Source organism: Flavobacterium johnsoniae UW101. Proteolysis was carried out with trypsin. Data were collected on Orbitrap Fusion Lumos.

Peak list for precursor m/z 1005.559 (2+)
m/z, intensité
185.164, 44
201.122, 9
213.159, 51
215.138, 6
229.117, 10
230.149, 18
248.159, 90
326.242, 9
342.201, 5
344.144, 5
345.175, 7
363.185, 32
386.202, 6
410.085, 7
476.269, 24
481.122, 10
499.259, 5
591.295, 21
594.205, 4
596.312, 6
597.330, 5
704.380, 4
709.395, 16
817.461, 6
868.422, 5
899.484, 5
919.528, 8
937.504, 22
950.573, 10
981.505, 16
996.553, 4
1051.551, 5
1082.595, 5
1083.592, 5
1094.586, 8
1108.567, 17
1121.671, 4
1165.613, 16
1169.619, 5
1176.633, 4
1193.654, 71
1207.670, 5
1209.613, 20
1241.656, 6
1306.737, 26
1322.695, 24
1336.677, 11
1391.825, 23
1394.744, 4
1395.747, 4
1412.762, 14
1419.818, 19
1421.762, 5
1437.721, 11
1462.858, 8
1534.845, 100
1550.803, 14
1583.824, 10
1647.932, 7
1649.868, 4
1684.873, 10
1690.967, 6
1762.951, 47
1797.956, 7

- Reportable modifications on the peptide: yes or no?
  Modifications to report: none.

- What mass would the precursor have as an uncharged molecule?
  That works out to 2009.103 Da: (m/z − 1.00728) × 2.

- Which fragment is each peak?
  y2 +TK 248.159 | y3 +D 363.185 | y4 +I 476.269 | y5 +D 591.295 | y6 +I 704.380 | y7 +L 817.461 | y12 1412.762 | y14 +GN 1583.824 | y15 +T 1684.873 | y16 +L 1797.956 | y16^2 899.484 | b2 +IV 213.159 | b3 +L 326.242 | b9 950.573 | b11 +QD 1193.654 | b11^2 597.330 | b12 +L 1306.737 | b13 +I 1419.818 | b14 +D 1534.845 | b15 +I 1647.932 | b16 +D 1762.951 | y2-H2O 230.149 | y3-H2O 345.175 | y12-H2O 1394.744 | y12-NH3 1395.747 | b11-NH3 1176.633 | a2 185.164 | a13 1391.825 | prec-H2O^2 996.553 | int DL-CO 201.122 | int LT 215.138 | int DL 229.117 | int DLI 342.201 | int DID 344.144 | int LTGN 386.202 | int VRQD 499.259 | int PVRQD 596.312 | int PVRQDL 709.395

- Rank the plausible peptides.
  {"IVLTGNPVRQDLIDIDTK": "99%"}